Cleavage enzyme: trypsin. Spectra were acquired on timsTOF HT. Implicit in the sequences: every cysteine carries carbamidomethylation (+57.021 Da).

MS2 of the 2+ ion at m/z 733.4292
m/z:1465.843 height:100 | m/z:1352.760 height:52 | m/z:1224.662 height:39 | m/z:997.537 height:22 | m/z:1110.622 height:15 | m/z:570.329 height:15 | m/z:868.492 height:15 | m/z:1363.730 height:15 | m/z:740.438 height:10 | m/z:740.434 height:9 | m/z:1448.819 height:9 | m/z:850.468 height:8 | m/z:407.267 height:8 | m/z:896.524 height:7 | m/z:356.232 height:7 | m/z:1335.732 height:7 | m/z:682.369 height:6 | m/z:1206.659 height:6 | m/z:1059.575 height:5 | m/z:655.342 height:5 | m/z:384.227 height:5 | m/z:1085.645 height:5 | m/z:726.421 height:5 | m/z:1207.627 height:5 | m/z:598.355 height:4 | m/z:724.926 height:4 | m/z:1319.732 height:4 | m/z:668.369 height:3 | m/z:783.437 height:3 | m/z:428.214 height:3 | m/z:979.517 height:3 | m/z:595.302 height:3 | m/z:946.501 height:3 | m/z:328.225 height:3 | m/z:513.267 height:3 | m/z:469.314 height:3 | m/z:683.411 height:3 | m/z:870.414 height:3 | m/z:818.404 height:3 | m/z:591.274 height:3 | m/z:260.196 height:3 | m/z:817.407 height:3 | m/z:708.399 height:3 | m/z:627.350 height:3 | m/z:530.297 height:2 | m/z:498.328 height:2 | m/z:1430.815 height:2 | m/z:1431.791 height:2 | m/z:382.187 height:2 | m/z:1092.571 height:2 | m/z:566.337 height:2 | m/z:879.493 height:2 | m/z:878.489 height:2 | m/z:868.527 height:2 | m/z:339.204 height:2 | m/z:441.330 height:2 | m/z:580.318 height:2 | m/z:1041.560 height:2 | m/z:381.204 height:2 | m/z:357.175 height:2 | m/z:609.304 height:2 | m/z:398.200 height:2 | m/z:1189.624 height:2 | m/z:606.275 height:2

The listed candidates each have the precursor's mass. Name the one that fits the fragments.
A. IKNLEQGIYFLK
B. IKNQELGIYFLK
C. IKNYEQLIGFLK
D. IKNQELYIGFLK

(A)

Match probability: 99%
Interpreted peaks: {"1465.843": "parent", "1352.760": "y11", "1224.662": "y10", "997.537": "y8", "1110.622": "y9", "570.329": "y4", "868.492": "y7", "740.434": "y6", "407.267": "y3", "896.524": "b8", "356.232": "b3", "1335.732": "y11-NH3", "1206.659": "b10", "1059.575": "b9", "726.421": "b6", "1207.627": "y10-NH3", "598.355": "b5", "1319.732": "b11", "668.369": "y11-NH3^2+", "783.437": "b7", "428.214": "LEQG internal", "979.517": "y8-H2O", "469.314": "b4", "683.411": "y5", "260.196": "y2", "708.399": "b6-H2O", "530.297": "b9^2+", "879.493": "b8-NH3", "868.527": "a8", "339.204": "b3-NH3", "1041.560": "b9-H2O", "357.175": "NLE internal", "1189.624": "b10-NH3"}